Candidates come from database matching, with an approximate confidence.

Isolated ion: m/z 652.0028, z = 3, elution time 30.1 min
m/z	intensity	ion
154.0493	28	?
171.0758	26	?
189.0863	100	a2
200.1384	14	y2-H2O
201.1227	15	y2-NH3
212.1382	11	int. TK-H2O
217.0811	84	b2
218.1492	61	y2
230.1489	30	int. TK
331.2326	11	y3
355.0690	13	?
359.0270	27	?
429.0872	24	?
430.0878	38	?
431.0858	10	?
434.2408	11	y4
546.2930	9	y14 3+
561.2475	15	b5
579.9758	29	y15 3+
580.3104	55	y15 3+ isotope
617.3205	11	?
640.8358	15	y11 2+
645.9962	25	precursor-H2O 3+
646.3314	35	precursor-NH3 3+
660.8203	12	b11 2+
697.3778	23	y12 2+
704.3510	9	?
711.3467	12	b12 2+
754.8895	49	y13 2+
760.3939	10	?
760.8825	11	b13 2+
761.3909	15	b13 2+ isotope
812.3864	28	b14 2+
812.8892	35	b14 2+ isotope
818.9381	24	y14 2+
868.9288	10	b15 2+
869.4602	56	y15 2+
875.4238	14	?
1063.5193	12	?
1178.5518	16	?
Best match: SETKDLLFRDDTVCLAK
Chance of being right: 0.99
Molecular formula: C84H140N22O29S | Backbone bonds with an ion: 10 of 16 | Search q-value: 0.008 | Measured neutral mass: 1952.987 Da | Order taken from the database: S1-E2, L7-D11, A16-K17

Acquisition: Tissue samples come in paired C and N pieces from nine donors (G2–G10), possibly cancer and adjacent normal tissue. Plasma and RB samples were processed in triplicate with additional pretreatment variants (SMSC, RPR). The sample: material: plasma. Proteolysis was carried out with trypsin. The experiment used HCD for fragmentation.